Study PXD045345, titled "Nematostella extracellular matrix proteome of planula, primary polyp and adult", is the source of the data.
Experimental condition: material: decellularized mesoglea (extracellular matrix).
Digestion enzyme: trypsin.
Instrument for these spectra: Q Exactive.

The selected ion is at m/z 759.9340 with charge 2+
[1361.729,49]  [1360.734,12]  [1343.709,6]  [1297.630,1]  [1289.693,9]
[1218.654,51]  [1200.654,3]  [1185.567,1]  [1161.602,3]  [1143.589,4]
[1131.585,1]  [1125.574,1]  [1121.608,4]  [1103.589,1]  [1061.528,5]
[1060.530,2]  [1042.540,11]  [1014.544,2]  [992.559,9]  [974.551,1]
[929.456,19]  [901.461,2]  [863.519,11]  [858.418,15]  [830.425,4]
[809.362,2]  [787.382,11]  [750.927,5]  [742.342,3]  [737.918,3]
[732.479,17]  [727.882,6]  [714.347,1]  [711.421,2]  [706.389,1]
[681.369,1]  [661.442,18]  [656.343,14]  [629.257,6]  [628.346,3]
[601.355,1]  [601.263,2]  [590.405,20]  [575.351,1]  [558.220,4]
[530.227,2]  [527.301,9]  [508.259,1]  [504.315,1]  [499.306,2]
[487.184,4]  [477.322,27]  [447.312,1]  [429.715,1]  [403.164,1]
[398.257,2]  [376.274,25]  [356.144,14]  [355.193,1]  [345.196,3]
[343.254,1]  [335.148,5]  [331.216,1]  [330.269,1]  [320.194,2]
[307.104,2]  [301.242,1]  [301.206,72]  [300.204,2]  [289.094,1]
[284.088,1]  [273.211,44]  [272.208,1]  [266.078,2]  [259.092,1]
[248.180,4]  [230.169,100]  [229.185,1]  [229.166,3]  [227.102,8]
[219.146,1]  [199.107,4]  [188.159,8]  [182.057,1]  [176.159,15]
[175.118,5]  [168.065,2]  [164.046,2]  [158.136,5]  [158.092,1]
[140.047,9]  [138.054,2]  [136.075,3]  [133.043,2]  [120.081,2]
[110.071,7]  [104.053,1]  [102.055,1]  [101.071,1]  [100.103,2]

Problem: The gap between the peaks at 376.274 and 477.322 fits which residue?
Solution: A residue mass of 101.048, that of threonine (T), matches the observed gap of 101.048.

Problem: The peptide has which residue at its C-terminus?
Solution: K = lysine.

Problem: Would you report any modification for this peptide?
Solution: Yes, namely a TMT 6/10/11-plex tag on the N-terminus and a TMT 6/10/11-plex tag on K10.

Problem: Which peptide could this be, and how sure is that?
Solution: {"[TMT6plex]-APEEMAALTK[TMT6plex]": "99%"}

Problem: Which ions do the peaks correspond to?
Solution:
ion	m/z
immonium E	102.055
immonium M	104.053
PE-CO internal	199.107
PE internal	227.102
intact tag	230.169
EE internal	259.092
a1	273.211
b1	301.206
PEE internal	356.144
y1	376.274
b2	398.257
EMAA internal	403.164
y2	477.322
PEEM internal	487.184
a3	499.306
b3	527.301
PEEMA internal	558.220
y3	590.405
a4	628.346
PEEMAA internal	629.257
b4	656.343
y4	661.442
y5	732.479
parent-H2O++	750.927
b5	787.382
a6	830.425
b6	858.418
y6	863.519
a7	901.461
b7	929.456
y7-H2O	974.551
y7	992.559
a8	1014.544
b8	1042.540
y8-H2O	1103.589
y8	1121.608
b9-H2O	1125.574
b9	1143.589
y9-H2O	1200.654
y9	1218.654

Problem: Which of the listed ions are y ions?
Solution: y1, y2, y3, y4, y5, y6, y7, y8 and y9.